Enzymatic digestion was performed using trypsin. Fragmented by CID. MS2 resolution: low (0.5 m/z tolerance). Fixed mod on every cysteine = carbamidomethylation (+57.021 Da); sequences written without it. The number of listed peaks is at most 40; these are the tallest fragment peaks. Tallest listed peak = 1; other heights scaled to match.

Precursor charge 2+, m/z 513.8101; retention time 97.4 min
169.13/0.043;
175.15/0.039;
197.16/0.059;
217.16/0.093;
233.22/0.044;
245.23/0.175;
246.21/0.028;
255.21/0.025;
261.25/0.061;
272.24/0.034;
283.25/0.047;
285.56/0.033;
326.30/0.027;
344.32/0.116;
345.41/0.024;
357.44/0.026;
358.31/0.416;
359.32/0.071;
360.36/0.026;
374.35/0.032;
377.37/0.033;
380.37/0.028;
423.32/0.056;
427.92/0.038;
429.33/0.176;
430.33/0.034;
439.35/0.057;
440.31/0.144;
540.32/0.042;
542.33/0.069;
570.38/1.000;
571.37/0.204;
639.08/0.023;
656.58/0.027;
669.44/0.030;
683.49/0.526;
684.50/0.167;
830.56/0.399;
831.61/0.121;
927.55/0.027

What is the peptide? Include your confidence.
VPFILPANR, probability 99%

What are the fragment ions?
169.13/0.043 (a2);
175.15/0.039 (y1);
197.16/0.059 (b2);
217.16/0.093 (?);
233.22/0.044 (?);
245.23/0.175 (?);
246.21/0.028 (?);
255.21/0.025 (?);
261.25/0.061 (?);
272.24/0.034 (y2-NH3);
283.25/0.047 (?);
285.56/0.033 (?);
326.30/0.027 (b3-H2O);
344.32/0.116 (b3);
345.41/0.024 (?);
357.44/0.026 (?);
358.31/0.416 (?);
359.32/0.071 (?);
360.36/0.026 (?);
374.35/0.032 (?);
377.37/0.033 (?);
380.37/0.028 (?);
423.32/0.056 (?);
427.92/0.038 (?);
429.33/0.176 (a4);
430.33/0.034 (?);
439.35/0.057 (b4-H2O);
440.31/0.144 (y4-NH3 or b4-NH3);
540.32/0.042 (?);
542.33/0.069 (?);
570.38/1.000 (y5);
571.37/0.204 (y5 13C);
639.08/0.023 (?);
656.58/0.027 (?);
669.44/0.030 (?);
683.49/0.526 (y6);
684.50/0.167 (y6 13C);
830.56/0.399 (y7);
831.61/0.121 (y7 13C);
927.55/0.027 (y8)

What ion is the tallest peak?
m/z 570.38 is labelled y5, which refers to the last 5 residues (LPANR), charge 1+.

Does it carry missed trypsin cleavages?
The peptide contains none.

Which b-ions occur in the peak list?
b2 and b3.

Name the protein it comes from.
Uncharacterized protein (Bd0183, Q6MRA8, Bdellovibrio bacteriovorus), residues 84 to 92.